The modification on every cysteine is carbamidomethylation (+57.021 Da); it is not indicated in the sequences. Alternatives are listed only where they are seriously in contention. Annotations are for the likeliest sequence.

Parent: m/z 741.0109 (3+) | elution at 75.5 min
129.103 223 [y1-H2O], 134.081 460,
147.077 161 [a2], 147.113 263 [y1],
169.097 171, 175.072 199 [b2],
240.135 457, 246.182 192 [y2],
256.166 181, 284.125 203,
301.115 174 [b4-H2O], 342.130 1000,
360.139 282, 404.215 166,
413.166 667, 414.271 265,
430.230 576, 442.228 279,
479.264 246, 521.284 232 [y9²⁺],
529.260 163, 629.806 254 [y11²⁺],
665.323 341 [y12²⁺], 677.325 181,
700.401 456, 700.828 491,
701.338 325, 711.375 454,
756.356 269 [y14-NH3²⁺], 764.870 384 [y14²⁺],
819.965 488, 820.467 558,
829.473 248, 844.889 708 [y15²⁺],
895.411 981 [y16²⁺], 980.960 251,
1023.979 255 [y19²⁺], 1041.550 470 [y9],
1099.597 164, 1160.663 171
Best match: SSSGLTCQAAGCPPGRVCEVK
Posterior probability: 90%
Mods: only the fixed ones
Molecular formula: C88H149N29O32S3
Calculated mass: 2220.0086 Da
Matched intensity: 36%
Bond coverage: 9 of 20
Protein match: IgGFc-binding protein (FCGBP, Q9Y6R7)
Neutral mass: 2220.011 Da
Order taken from the database: S3-L5, Q8-A9, G11-C12, P13-E19

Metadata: organism=Homo sapiens. Experimental condition: material: colorectal tissue, microdissected cells (FFPE); clinical group: normal mucosa. Which fragmentation method? HCD.